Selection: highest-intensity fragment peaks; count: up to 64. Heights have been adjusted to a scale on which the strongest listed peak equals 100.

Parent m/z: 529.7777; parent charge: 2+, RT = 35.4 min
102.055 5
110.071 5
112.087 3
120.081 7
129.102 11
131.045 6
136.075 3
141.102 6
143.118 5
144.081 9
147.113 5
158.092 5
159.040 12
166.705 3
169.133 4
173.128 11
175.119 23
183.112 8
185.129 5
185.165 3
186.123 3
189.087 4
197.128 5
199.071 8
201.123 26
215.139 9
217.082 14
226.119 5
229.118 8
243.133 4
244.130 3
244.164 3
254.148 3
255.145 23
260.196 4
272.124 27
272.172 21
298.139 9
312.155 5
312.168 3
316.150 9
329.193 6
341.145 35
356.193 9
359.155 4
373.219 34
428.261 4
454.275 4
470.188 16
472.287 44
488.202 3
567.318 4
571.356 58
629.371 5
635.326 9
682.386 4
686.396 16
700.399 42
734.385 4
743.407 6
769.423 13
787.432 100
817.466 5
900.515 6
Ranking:
1. (carb)-DISEVVTPR - 99%
Formula: C44H75N13O17
Monoisotopic mass: 1057.5404 Da
Precursor error: +0.4 ppm
Bond coverage: 8 of 8
Taxon: Homo sapiens
Order taken from the database: none
What each peak is: 787.432 -> y7; 571.356 -> y5; 472.287 -> y4; 700.399 -> y6; 341.145 -> b3-H2O; 373.219 -> y3; 272.124 -> b2; 201.123 -> internal-IS; 175.119 -> y1; 255.145 -> y2-NH3; 272.172 -> y2; 470.188 -> b4-H2O; 217.082 -> internal-SE; 769.423 -> y7-H2O; 159.040 -> b1; 173.128 -> internal-IS-CO; 298.139 -> internal-SEV-H2O; 356.193 -> y3-NH3; 316.150 -> internal-SEV; 229.118 -> internal-EV; 183.112 -> internal-IS-H2O; 199.071 -> internal-SE-H2O; 900.515 -> y8; 131.045 -> a1; 102.055 -> imm E; 158.092 -> y1-NH3; 454.275 -> y4-H2O; 682.386 -> y6-H2O; 189.087 -> internal-SE-CO; 359.155 -> b3; 488.202 -> b4; 244.130 -> a2; 112.087 -> imm R-NH3

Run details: Organism(s): Homo sapiens. Conditions of this sample: clinical group: histologically normal; time: adult; material: esophagus; extract: basic reversed-phase peptide fractionation; method: basic reversed-phase fractionation, LTQ Orbitrap Velos; fraction: 14. Protease: trypsin. These are HCD spectra.